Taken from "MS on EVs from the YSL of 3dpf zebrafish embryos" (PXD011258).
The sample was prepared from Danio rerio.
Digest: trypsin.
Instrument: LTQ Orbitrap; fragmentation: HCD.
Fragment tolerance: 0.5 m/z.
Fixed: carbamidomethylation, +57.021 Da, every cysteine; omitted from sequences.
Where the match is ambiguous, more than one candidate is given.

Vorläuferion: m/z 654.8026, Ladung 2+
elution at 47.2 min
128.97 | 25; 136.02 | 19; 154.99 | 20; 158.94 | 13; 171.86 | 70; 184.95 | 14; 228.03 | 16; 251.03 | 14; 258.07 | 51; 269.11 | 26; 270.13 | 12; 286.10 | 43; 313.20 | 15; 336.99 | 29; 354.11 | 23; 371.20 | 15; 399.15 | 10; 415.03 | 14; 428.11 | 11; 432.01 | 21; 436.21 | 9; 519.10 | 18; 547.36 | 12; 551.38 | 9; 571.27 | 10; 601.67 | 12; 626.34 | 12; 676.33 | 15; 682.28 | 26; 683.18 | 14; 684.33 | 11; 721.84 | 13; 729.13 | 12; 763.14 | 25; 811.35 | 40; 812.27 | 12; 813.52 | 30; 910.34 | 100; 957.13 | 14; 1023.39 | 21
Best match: GNNIVEYSPCR, almost certain, 99%
Formula: C54H85N17O19S
Cleavages seen: 8 of 10
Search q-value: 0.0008
Protein match: Integrin alpha V (itgav, Q3LTM3)
Residues: 159-169
Neutral mass: 1307.591 Da
Order not shown by the fragments: P9-R11
Peak labels:
910.34 y7
171.86 b2
258.07 a3
286.10 b3
811.35 y6
682.28 y5
269.11 b3-NH3
432.01 y3
1023.39 y8
154.99 b2-NH3
136.02 Imm-Y
519.10 y4
371.20 a4
415.03 y3-NH3
683.18 y5 isotope
626.34 y10++
812.27 y6 isotope
399.15 b4